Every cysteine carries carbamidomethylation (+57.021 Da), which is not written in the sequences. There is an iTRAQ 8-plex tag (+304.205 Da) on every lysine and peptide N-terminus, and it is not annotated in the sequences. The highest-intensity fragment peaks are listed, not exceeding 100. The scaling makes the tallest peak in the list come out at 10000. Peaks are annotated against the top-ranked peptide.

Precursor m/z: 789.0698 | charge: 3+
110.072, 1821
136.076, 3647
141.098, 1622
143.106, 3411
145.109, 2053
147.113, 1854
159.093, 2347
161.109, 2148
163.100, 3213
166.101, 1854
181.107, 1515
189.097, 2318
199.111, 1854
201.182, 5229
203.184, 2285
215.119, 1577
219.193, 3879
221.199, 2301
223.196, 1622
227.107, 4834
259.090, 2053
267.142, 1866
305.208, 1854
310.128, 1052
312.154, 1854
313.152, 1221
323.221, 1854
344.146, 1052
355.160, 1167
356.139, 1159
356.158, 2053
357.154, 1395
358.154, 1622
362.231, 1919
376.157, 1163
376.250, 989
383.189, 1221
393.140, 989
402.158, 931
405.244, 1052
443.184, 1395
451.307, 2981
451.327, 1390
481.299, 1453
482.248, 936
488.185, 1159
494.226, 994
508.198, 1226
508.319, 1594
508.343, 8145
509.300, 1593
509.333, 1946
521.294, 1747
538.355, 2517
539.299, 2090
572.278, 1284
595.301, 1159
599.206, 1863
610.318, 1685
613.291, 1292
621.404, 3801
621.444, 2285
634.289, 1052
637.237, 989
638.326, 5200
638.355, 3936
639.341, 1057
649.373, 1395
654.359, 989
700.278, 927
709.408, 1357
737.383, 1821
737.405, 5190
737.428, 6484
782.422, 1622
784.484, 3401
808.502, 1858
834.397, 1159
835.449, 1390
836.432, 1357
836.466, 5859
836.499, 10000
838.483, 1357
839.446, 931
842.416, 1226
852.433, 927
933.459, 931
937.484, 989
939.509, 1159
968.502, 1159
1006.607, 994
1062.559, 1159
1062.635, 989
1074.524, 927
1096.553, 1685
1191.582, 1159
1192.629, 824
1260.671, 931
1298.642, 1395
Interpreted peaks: 451.31: y1; 508.34: y2; 784.48: y4; 362.23: b1; 509.30: b2; 638.36: b3; 737.41: b4; 836.47: b5; 1062.56: b7; 481.30: a2; 136.08: imm Y
Sequence: GFEVVPEECTEYIGK
How sure: 99%
Modified residues: only the fixed ones; Chemical formula: C92[13C]14H165N23[15N]2O33S; Calculated mass: 2364.2133 Da; Precursor error: -10.9 ppm; Explained intensity: 20%; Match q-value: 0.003; Observed mass: 2364.188 Da

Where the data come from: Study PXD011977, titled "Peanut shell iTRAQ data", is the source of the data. Organism: Arachis hypogaea. Sample conditions: run type: fraction series; material: shell; extract: high-pH reversed-phase peptide fraction; itraq channels: mixed treatment conditions. Protein cleavage by trypsin. Acquisition was done on TripleTOF 5600.